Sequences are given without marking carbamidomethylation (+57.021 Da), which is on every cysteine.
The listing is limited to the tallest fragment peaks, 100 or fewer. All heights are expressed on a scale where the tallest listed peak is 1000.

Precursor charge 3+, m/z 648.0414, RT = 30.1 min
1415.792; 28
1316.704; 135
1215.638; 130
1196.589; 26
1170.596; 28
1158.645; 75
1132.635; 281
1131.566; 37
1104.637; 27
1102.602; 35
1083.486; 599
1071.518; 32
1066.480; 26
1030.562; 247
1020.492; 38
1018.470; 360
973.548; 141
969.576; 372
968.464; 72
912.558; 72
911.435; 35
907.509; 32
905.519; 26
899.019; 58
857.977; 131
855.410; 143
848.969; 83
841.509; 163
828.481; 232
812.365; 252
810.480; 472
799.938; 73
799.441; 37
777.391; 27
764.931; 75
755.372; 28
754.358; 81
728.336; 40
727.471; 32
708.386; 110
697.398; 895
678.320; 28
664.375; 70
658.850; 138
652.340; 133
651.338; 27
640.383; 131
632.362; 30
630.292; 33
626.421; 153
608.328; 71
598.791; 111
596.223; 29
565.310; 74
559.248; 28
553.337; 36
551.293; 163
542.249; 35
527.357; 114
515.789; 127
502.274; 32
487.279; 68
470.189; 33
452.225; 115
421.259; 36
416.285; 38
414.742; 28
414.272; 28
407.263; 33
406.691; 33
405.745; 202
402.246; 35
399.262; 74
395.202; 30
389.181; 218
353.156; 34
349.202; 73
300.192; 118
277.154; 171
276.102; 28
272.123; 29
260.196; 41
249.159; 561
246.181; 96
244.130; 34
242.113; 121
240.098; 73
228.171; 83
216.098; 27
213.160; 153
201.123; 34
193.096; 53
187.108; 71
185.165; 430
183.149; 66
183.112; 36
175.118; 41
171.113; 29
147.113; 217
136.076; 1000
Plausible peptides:
* KVSVLVTGGAGYIGSHAVVK (99%)
PTMs: none | Calculated monoisotopic mass: 1941.1047 Da | Intensity explained: 66% | Backbone bonds with an ion: 18 of 19 | Protein's organism: Nezara viridula | Precursor neutral mass: 1941.102 Da | Stretches of unproven order: S3-V4
Peak annotations: 147.113: y1, 246.181: y2, 416.285: y4, 553.337: y5, 640.383: y6, 697.398: y7, 349.202: y7²⁺, 810.480: y8, 405.745: y8²⁺, 973.548: y9, 487.279: y9²⁺, 1030.562: y10, 515.789: y10²⁺, 1158.645: y12, 1215.638: y13, 608.328: y13²⁺, 1316.704: y14, 658.850: y14²⁺, 1415.792: y15, 708.386: y15²⁺, 764.931: y16²⁺, 857.977: y18²⁺, 907.509: y19²⁺, 228.171: b2, 414.272: b4, 527.357: b5, 626.421: b6, 727.471: b7, 841.509: b9, 421.259: b9²⁺, 912.558: b10, 969.576: b11, 1132.635: b12, 799.441: b17²⁺, 848.969: b18²⁺, 399.262: y4-NH3, 1104.637: a12, 171.113: internal-IG, 183.112: internal-VT-H2O, 185.165: internal-VL-CO, 187.108: internal-VS, 201.123: internal-VT, 213.160: internal-VL, 216.098: internal-TGG, 249.159: internal-YI-CO, 277.154: internal-YI, 300.192: internal-SVL, 353.156: internal-GSHA, 395.202: internal-IGSH, 136.076: Y immonium

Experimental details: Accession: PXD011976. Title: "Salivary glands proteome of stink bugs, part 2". Sample origin: Nezara viridula. The sample: material: salivary glands; sex and stage: mature female; extract: soluble protein extract, trypsin digest. Digestion was done with trypsin. Data acquired on Q Exactive Plus.